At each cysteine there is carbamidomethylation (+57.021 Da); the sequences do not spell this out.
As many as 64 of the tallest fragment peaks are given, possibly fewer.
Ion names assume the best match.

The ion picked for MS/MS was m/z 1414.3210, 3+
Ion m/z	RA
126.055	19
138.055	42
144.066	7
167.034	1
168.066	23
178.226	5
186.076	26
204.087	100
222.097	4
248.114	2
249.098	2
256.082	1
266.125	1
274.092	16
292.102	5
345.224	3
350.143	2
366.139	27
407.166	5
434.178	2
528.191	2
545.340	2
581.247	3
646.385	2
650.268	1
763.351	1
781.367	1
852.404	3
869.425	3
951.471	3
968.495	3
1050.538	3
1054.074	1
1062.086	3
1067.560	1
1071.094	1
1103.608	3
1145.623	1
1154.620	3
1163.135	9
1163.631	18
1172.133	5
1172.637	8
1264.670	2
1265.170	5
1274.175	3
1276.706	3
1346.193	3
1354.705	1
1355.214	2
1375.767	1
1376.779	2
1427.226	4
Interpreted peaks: 345.22 is y_3+ +GLR, 545.34 is y_5+ +SL, 646.39 is y_6+ +T, 266.13 is b_2+ +QH, 869.43 is b_8+, 968.50 is b_9+ +V, 1067.56 is b_10+ +V, 248.11 is b_2-H2O+, 249.10 is b_2-NH3+, 434.18 is b_4-NH3+, 581.25 is b_5-NH3+, 781.37 is b_7-NH3+, 852.40 is b_8-NH3+, 951.47 is b_9-NH3+, 1050.54 is b_10-NH3+, 138.06 is oxonium HexNAc fragment, 144.07 is oxonium HexNAc fragment, 168.07 is oxonium HexNAc-2H2O, 186.08 is oxonium HexNAc-H2O, 204.09 is oxonium HexNAc, 274.09 is oxonium NeuAc-H2O, 292.10 is oxonium NeuAc, 366.14 is oxonium HexHexNAc, 528.19 is oxonium Hex2HexNAc, 1172.13 is Y1++, 1354.71 is Y3++, 1172.64 is Y1++ M+1, 1355.21 is Y3++ M+1
Match: QHGQFSLAVVSLNITSLGLR carrying about 2101 Da of N-glycan of unsettled composition
Assignment confidence: probable
Next best: none found

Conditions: Derived from Homo sapiens. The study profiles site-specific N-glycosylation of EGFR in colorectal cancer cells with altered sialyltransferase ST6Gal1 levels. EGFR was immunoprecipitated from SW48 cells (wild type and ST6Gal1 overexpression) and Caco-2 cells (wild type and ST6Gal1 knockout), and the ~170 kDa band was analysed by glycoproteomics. Proteins were digested with trypsin. How were the spectra acquired? On Orbitrap Fusion, using HCD.